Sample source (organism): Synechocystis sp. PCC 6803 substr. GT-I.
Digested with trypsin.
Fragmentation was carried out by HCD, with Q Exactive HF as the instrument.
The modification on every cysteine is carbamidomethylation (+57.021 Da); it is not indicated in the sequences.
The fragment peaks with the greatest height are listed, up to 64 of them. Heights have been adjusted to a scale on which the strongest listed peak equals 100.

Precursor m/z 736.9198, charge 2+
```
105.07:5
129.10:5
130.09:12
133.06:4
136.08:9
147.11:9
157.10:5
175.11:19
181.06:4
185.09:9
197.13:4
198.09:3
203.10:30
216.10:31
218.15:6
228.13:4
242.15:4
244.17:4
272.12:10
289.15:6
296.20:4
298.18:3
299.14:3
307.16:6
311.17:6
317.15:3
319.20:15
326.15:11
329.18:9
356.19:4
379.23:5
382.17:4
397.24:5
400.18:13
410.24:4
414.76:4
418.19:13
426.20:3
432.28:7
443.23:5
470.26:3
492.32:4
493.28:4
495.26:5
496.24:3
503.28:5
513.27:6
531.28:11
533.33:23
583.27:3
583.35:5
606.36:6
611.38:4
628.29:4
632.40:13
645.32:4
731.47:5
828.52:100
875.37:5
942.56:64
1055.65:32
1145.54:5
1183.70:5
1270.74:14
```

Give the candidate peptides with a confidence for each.
1) TTSQLNPVVTITAK (99%)

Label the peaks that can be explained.
129.10: y1-H2O | 130.09: y1-NH3 | 147.11: y1 | 175.11: a2 | 185.09: b2-H2O | 197.13: internal PV | 198.09: internal SQ-H2O | 203.10: b2 | 216.10: internal SQ | 218.15: y2 | 228.13: internal LN | 242.15: internal QL | 272.12: b3-H2O | 296.20: internal PVV | 299.14: internal TSQ-H2O | 311.17: internal NPV | 317.15: internal TSQ | 319.20: y3 | 329.18: internal SQL | 356.19: internal QLN | 397.24: internal PVVT | 400.18: b4-H2O | 410.24: internal NPVV | 414.76: y8++ | 418.19: b4 | 432.28: y4 | 443.23: internal SQLN | 503.28: a5 | 513.27: b5-H2O | 531.28: b5 | 533.33: y5 | 583.35: y11-H2O++ | 611.38: internal PVVTIT | 628.29: b6-NH3 | 632.40: y6 | 645.32: b6 | 731.47: y7 | 828.52: y8 | 942.56: y9 | 1055.65: y10 | 1183.70: y11 | 1270.74: y12

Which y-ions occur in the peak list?
y1, y2, y3, y4, y5, y6, y7, y8, y9, y10, y11 and y12.

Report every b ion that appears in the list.
b2, b4, b5 and b6.

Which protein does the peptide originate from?
Slr1073 protein (slr1073, P72909), residues 2 to 15.